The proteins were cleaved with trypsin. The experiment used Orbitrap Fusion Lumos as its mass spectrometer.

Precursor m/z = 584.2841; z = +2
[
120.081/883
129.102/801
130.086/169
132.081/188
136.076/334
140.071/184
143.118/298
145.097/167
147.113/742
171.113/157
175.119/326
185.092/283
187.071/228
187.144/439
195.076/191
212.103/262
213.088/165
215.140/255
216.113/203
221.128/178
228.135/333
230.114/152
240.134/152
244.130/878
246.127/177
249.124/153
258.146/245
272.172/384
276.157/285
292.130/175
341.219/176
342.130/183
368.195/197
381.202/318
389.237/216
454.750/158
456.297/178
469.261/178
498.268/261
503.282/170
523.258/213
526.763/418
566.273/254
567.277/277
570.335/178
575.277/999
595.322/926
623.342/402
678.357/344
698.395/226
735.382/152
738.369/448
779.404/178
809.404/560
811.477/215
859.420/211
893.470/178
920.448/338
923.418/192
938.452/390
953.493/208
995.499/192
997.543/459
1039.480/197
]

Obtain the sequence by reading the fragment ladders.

The precursor appears at m/z 584.2841 with charge 2+; its neutral mass is 1166.554 Da.

y series (read from the C-terminus; start 19.018, water plus a proton):
y1 147.113: +128.095 = K
y2 276.157: +129.044 = E
y3 389.237: +113.080 = L/I
y5 623.342: +234.105 = perhaps A + Y, or F + S, or H + P (order unknown)
y6 738.369: +115.027 = possibly D
y7 809.404: +71.035 = A
y8 938.452: +129.048 = E
y9 1039.480: +101.028 = T
Gap from the last y ion to MH+: 128.08 = Q

The steps fix QTEA(115.027 Da)(234.105 Da)LEK, where a mass stands for residues that they leave open. L is written for L/I.

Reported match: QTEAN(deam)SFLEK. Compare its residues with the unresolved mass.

115.027 Da is N(deam), whose residues add up to 115.027.
234.105 Da is SF, whose residues add up to 234.100.
Its calculated mass is 1166.546 Da, and the precursor gives 1166.554.

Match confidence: very high, 99%
Peak identities: 147.113 -> y_1, 276.157 -> y_2, 389.237 -> y_3, 623.342 -> y_5, 738.369 -> y_6, 809.404 -> y_7, 938.452 -> y_8, 1039.480 -> y_9, 230.114 -> b_2, 129.102 -> y_1-H2O, 130.086 -> y_1-NH3, 258.146 -> y_2-H2O, 920.448 -> y_8-H2O, 212.103 -> b_2-H2O, 213.088 -> b_2-NH3, 342.130 -> b_3-NH3, 575.277 -> p-H2O^2, 120.081 -> imm. F